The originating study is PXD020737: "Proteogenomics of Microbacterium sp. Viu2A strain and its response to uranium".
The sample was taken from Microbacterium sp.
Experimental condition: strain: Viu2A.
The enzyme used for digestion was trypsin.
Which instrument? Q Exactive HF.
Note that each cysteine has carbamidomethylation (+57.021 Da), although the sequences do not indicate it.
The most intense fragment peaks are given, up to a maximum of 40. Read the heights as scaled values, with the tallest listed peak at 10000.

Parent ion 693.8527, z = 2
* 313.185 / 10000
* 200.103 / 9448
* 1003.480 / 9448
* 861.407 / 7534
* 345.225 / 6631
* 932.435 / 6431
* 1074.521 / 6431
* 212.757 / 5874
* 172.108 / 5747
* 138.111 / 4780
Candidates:
1) QALAAASGADADGIR (90%)
Modified residues: none | Calculated mass: 1385.6899 Da | Bonds covered: 6 of 14 | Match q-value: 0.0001 | Protein match: N-acetyl-gamma-glutamyl-phosphate reductase (argC, A0ACD4BA41) | Order not shown by the fragments: Q1-A2, S7-D12, G13-R15
Fragment assignments:
ion	m/z
b3+	313.19
b2+	200.10
y11+	1003.48
y9+	861.41
y3+	345.23
y10+	932.44
y12+	1074.52
a2+	172.11